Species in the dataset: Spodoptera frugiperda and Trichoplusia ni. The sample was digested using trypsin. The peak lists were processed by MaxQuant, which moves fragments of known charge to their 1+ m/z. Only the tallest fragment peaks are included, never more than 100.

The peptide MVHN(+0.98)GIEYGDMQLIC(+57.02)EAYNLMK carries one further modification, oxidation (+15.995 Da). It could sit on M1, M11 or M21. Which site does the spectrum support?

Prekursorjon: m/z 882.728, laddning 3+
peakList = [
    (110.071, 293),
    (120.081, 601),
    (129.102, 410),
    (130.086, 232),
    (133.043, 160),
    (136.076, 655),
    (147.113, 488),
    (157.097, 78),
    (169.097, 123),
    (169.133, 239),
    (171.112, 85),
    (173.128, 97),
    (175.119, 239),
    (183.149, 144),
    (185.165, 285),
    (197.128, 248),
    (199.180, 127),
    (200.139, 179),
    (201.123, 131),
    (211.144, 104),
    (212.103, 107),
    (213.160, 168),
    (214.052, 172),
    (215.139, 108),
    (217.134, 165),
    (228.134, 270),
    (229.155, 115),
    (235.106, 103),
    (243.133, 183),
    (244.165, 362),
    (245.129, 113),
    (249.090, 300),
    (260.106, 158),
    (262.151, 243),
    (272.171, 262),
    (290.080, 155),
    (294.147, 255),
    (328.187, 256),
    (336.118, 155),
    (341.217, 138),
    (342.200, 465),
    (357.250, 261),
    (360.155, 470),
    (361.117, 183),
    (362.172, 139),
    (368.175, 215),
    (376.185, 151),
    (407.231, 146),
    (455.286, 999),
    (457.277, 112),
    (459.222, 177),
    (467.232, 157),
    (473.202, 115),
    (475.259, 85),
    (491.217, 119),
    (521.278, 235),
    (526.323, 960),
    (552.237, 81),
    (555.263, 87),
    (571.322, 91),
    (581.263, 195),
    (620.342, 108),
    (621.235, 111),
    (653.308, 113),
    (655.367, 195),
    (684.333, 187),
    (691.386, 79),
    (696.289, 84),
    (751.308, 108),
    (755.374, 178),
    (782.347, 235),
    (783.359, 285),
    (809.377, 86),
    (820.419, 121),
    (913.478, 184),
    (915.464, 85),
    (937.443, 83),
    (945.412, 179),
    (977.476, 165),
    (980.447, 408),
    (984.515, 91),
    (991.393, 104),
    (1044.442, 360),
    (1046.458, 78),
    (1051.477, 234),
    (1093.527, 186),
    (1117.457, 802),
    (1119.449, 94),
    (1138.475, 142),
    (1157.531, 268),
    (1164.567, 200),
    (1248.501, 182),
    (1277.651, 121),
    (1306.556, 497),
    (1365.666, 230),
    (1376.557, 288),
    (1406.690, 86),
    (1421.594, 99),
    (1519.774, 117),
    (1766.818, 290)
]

Agreement with y8 at 1044.442, y9 at 1157.531 and b12 at 1376.557 is found for M21 but not for M11. When tested against y8 at 1044.442, b10 at 1117.457 and b12 at 1376.557, the placement at M21 holds and the placement at M1 does not. M21 bears the modification, and the peptide is MVHN(+0.98)GIEYGDMQLIC(+57.02)EAYNLM(+15.99)K.

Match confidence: 95%
Assignments: y1 at 147.113; y2 at 294.147; y3 at 407.231; y4 at 521.278; y5 at 684.333; y6 at 755.374; y8 at 1044.442; y9 at 1157.531; b3 at 368.175; b6 at 653.308; b7 at 782.347; b8 at 945.412; b10 at 1117.457; b11 at 1248.501; b12 at 1376.557; y1-18 at 129.102; y1-17 at 130.086; y4-64 at 457.277; y5-64 at 620.342; y7-64 at 820.419; y8-64 at 980.447; y9-64 at 1093.527; internal YGD at 336.118; internal C(+57.02)EA at 361.117; imm. H at 110.071; imm. C(cam) at 133.043; imm. Y at 136.076